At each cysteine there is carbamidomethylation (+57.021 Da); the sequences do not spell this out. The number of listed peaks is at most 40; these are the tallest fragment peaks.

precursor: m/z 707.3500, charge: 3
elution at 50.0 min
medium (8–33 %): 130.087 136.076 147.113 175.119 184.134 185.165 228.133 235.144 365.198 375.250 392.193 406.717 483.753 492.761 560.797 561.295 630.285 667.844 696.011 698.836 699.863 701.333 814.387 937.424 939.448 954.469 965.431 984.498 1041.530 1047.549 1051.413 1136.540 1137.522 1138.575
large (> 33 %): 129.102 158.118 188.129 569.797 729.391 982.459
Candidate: [Carbamyl]-TEEARPSPAPGPGTPTGTPTR 0.90
Mods: carbamylation on the N-terminus | Monoisotopic mass: 2119.0294 Da | Intensity explained: 50% | Backbone bonds with an ion: 6 of 20 | Source protein: TBC1 domain family member 10B (TBC1D10B, Q4KMP7) | Protein's organism: Homo sapiens | Order taken from the database: T1-R5, P6-A9, P12-T14, P15-T20
Ions assigned:
  175.119 y1
  365.198 y7 2+
  406.717 y8-H2O 2+
  483.753 y10-H2O 2+
  492.761 y10 2+
  560.797 y12-H2O 2+
  561.295 y12-H2O 2+ iso1
  569.797 y12 2+
  630.285 b5
  729.391 y7
  954.469 a9
  965.431 b9-NH3
  982.459 b9
  984.498 y10
  1041.530 y11
  1136.540 b11
  1138.575 y12

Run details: The biological material was derived from Homo sapiens. Conditions of this sample: run type: fraction series; strain: HEK293; material: cells; dose: 250 µg peptide; fraction: 03. The digestion used trypsin. The fragmentation method was HCD.